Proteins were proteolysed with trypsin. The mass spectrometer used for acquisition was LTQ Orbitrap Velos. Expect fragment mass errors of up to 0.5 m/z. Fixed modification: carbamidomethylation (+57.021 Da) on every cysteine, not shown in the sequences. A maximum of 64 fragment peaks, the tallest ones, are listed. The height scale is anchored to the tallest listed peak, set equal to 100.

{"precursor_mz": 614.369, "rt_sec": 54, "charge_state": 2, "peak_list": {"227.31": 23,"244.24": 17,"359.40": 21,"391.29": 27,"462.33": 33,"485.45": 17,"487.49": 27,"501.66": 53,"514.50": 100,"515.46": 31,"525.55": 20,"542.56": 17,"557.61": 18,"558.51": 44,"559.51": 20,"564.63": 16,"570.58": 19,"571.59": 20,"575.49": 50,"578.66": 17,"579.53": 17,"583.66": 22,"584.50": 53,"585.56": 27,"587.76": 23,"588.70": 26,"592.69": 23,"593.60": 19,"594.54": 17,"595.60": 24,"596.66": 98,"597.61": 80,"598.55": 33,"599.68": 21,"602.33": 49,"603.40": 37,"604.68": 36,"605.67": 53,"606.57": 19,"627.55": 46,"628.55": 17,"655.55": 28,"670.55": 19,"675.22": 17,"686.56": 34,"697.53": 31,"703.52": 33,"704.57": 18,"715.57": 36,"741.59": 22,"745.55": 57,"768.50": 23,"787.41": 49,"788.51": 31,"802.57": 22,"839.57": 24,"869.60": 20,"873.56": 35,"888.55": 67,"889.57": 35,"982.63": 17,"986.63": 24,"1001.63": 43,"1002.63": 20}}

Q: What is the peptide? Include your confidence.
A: LLITTQAQLAR
Reliability: confident

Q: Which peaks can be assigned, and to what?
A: 888.55 [y8], 501.66 [y9^2], 605.67 [precursor-H2O^2], 787.41 [y7], 558.51 [y5], 1001.63 [y9], 889.57 [y8 iso1], 686.56 [y6], 788.51 [y7 iso1], 487.49 [y4], 227.31 [b2], 741.59 [b7], 359.40 [y3], 869.60 [b8], 559.51 [y5 iso1], 1002.63 [y9 iso1], 670.55 [b6], 982.63 [b9], 542.56 [b5]

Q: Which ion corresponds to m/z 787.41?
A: The peak at m/z 787.41 is the ion y7, which here means the last 7 residues (TQAQLAR), charge 1+.